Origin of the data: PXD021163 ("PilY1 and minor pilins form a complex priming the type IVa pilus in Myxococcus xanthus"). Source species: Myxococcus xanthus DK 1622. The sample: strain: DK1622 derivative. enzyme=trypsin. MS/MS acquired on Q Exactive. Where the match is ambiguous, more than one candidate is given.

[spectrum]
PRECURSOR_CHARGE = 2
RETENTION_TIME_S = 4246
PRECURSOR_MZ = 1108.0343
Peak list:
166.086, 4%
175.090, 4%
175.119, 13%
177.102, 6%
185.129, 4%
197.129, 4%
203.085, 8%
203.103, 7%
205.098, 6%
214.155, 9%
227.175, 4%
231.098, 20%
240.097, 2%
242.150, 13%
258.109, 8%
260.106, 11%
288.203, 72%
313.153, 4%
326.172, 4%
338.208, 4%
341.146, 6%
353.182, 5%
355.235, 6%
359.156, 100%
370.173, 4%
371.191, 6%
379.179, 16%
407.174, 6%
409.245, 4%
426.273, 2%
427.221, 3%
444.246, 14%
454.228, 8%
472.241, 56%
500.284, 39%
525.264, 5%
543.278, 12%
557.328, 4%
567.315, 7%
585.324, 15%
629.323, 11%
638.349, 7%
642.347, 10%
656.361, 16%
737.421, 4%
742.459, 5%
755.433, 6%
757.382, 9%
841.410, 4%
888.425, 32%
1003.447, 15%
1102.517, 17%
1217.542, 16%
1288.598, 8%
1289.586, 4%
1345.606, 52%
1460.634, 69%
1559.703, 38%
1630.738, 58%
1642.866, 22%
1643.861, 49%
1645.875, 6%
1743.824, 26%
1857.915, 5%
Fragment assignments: y1 at 175.119, y2 at 288.203, y4 at 500.284, y5 at 629.323, y6 at 757.382, y7 at 888.425, y8 at 1003.447, y9 at 1102.517, y10 at 1217.542, y12 at 1345.606, y13 at 1460.634, y14 at 1559.703, y15 at 1630.738, y16 at 1743.824, b2 at 231.098, b3 at 359.156, b4 at 472.241, b5 at 585.324, b6 at 656.361, b7 at 755.433, b3-H2O at 341.146, b4-H2O at 454.228, b5-H2O at 567.315, b6-H2O at 638.349, b7-H2O at 737.421, a2 at 203.103, a4 at 444.246, a5 at 557.328, IA internal at 185.129, QI-CO internal at 214.155, II internal at 227.175, EQ-H2O internal at 240.097, QI internal at 242.150, EQ internal at 258.109, MQ internal at 260.106, PDL internal at 326.172, EQI-H2O internal at 353.182, QII internal at 355.235, EQI internal at 371.191, QIIA internal at 426.273
Potential peptides: {"TEQIIAVDGADVDMQEPDLR": "firm, 99%"}
Elemental formula: C92H151N25O36S | Calculated monoisotopic mass: 2214.0474 Da | Precursor error: +3.0 ppm | Share of listed intensity explained: 80% | Backbone bonds with an ion: 16 of 19 | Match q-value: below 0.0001 | Protein match: tRNA pseudouridine synthase D (truD, Q1D5D5) | Location: 68-87 | Organism: Myxococcus xanthus | Neutral mass: 2214.054 Da | Order not shown by the fragments: T1-E2, G9-A10, P17-D18